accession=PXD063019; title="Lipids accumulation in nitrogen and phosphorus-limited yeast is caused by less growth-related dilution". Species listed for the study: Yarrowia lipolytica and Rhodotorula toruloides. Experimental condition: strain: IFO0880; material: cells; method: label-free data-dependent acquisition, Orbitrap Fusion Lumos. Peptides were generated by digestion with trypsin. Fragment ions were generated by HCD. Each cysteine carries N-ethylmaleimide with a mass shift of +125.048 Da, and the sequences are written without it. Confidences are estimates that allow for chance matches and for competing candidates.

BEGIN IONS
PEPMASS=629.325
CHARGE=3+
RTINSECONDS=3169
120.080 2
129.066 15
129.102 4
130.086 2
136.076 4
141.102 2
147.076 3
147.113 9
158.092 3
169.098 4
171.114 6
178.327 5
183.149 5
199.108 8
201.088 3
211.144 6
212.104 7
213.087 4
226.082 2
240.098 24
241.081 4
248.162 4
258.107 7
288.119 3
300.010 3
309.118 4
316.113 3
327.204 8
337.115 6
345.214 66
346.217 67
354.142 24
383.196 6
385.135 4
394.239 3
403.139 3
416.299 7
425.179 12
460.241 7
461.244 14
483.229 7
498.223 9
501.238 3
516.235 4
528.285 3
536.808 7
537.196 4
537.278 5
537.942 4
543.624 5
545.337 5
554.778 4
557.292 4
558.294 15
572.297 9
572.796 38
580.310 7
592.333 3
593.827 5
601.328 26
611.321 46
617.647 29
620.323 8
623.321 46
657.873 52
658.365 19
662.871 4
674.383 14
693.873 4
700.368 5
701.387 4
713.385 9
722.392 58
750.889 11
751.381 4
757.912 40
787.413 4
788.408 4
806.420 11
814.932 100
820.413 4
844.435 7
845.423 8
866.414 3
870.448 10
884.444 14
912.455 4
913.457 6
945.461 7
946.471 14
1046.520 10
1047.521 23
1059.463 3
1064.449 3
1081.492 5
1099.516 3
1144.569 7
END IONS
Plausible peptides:
1) EQNAELERELEELRK	near certain
Modified residues: none; Molecular formula: C78H132N24O30; Calculated mass: 1884.9541 Da; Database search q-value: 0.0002; From protein: Kinesin-like protein (FGENESH: predicted gene_3.616, A0A0K3C9B0); Position in protein: 537-551; Protein's organism: Rhodotorula toruloides; Neutral mass: 1884.953 Da; Residues whose order the peaks leave open: E1-Q2, R8-E9, L13-R14
Peak assignments:
147.113: y1+
416.299: y3+
545.337: y4+
674.383: y5+
394.239: y6++
536.808: y8++
601.328: y9++
657.873: y10++
722.392: y11++
757.912: y12++
814.932: y13++
543.624: y13+++
258.107: b2+
1099.516: b9+
129.102: y1-H2O+
130.086: y1-NH3+
592.333: y9-H2O++
713.385: y11-H2O++
806.420: y13-NH3++
240.098: b2-H2O+
241.081: b2-NH3+
354.142: b3-H2O+
425.179: b4-H2O+
1081.492: b9-H2O+
623.321: precursor-H2O+++
201.088: internal AE